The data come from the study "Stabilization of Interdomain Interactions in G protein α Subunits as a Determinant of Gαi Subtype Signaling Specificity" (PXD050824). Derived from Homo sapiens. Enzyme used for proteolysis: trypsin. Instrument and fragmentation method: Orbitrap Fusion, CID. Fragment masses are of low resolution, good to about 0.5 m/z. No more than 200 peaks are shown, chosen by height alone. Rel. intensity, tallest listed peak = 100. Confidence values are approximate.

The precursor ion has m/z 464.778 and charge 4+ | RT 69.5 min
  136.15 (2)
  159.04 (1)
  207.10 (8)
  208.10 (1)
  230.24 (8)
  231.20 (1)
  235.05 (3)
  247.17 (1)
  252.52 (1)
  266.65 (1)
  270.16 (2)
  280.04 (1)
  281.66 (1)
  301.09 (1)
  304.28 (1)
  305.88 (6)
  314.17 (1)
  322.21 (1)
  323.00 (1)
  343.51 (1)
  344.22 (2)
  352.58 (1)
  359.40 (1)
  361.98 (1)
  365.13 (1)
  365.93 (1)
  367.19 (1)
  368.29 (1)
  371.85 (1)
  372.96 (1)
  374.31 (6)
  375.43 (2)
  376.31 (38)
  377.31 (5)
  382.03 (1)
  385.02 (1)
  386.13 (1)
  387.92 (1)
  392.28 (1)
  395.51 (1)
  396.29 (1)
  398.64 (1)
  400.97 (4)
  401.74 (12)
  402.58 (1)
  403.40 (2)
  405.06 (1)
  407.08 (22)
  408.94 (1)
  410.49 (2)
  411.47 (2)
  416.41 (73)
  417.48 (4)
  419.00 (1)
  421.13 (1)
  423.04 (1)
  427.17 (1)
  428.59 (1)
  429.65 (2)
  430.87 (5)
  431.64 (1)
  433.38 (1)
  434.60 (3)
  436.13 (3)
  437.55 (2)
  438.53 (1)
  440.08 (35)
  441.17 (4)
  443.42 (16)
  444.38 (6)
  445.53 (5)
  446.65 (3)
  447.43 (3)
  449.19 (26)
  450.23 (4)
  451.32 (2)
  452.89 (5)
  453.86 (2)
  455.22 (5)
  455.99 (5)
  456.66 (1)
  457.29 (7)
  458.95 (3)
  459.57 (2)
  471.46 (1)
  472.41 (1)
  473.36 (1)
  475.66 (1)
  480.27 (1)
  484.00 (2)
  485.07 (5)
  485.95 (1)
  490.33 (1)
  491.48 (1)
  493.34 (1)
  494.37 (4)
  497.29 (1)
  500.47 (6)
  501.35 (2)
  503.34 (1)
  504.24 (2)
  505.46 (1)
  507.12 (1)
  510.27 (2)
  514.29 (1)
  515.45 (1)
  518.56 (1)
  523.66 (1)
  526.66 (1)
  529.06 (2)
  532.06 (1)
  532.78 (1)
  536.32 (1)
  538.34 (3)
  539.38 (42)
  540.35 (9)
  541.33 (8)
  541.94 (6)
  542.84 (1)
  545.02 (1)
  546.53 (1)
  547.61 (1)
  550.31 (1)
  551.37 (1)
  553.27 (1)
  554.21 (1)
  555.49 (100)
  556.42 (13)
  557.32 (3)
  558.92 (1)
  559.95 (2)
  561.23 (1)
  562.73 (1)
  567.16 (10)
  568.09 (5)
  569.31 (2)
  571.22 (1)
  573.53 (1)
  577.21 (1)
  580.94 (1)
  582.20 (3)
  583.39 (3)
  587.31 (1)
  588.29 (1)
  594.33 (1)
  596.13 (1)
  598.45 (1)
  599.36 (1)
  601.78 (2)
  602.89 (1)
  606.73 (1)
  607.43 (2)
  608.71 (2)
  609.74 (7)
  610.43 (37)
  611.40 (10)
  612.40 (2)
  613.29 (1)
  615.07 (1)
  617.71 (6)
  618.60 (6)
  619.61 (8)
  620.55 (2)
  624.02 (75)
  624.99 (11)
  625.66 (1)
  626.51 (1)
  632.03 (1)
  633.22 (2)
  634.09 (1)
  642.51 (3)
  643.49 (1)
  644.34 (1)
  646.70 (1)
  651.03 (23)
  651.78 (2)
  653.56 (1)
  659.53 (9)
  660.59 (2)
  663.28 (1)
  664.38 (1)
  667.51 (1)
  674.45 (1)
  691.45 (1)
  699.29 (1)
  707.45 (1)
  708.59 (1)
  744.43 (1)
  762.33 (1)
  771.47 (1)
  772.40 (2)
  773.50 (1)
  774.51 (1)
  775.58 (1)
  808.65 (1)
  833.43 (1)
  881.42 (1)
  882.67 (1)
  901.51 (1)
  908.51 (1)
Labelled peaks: 376.31: y1 | 539.38: y2 | 610.43: y3 | 607.43: y8^2+ | 651.03: y9^2+ | 443.42: b2 | 457.29: b6^2+ | 555.49: b8^2+ | 624.02: b9^2+ | 416.41: b9^3+ | 659.53: b10^2+ | 440.08: b10^3+ | 377.31: y1 isotope | 444.38: b2 isotope | 540.35: y2 isotope | 611.40: y3 isotope
Possible identities:
* [TMT6plex]-NVLSNRPVHAYK[TMT6plex], 99%
Theoretical neutral mass: 1855.0834 Da
Intensity explained: 55%
Bonds covered: 8 of 11
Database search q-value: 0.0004
Residues the ladder does not order: N1-V2, N5-R6, P7-V8